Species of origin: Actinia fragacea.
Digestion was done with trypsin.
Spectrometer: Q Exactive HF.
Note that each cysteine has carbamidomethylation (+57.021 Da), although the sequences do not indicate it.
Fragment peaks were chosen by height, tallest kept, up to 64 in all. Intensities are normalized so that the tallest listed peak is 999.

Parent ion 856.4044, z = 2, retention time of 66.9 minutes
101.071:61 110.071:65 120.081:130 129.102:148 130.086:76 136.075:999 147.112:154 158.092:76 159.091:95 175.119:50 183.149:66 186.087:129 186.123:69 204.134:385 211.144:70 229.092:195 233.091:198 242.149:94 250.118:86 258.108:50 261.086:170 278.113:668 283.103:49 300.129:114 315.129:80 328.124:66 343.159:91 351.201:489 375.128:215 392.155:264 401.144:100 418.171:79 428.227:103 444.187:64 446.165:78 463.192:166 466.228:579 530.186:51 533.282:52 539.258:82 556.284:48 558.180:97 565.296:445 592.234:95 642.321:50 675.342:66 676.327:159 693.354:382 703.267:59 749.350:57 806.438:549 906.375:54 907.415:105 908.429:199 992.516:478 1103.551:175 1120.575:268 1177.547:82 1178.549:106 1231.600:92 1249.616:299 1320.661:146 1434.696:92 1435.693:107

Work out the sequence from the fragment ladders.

At charge 2+, a precursor m/z of 856.4044 gives a neutral mass of 1710.794 Da.

The y series goes from the C-terminus, and its starting value is water plus a proton (19.018):
y1 147.112: +128.094 = K
y2 204.134: +57.022 = G
y3 351.201: +147.067 = F
y4 466.228: +115.027 = D
y5 565.296: +99.068 = V
y6 693.354: +128.058 = Q
y7 806.438: +113.084 = L/I
y8 992.516: +186.078 = W
y9 1120.575: +128.059 = Q
y10 1249.616: +129.041 = E
y11 1320.661: +71.045 = A
y12 1434.696: +114.035 = N
Between the last y ion and the whole peptide (MH+): 277.11 = perhaps N + Y (order unknown)

b ions, from the N-terminus, starting at a proton (1.007):
b2 278.113: +277.106 = perhaps N + Y (order unknown)
b3 392.155: +114.042 = N
b4 463.192: +71.037 = A
b5 592.234: +129.042 = E
b7 906.375: +314.141 = perhaps Q + W (order unknown)

That gives (277.106 Da)NAEQWLQVDFGK; these steps do not settle the rest. Mass does not tell L from I, so L stands for either.

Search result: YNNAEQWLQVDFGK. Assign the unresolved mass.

277.106 Da is YN, whose residues add up to 277.106.
Whole peptide: calculated 1710.800 Da, measured 1710.794.

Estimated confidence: 0.99
Peaks accounted for: 147.11 -> y1; 204.13 -> y2; 351.20 -> y3; 466.23 -> y4; 565.30 -> y5; 693.35 -> y6; 806.44 -> y7; 992.52 -> y8; 1120.58 -> y9; 1249.62 -> y10; 1320.66 -> y11; 1434.70 -> y12; 278.11 -> b2; 392.16 -> b3; 463.19 -> b4; 592.23 -> b5; 906.38 -> b7; 129.10 -> y1-18; 130.09 -> y1-17; 186.12 -> y2-18; 675.34 -> y6-18; 676.33 -> y6-17; 1103.55 -> y9-17; 1231.60 -> y10-18; 261.09 -> b2-17; 375.13 -> b3-17; 446.17 -> b4-17; 703.27 -> b6-17; 250.12 -> a2; 158.09 -> int NA-28; 186.09 -> int NA; 229.09 -> int NN; 242.15 -> int LQ; 258.11 -> int EQ; 300.13 -> int NNA; 315.13 -> int NAE; 343.16 -> int QVD; 428.23 -> int QWL; 444.19 -> int EQW; 556.28 -> int QWLQ; 101.07 -> immonium Q; 120.08 -> immonium F; 136.08 -> immonium Y; 159.09 -> immonium W; 1435.69 -> y12 13C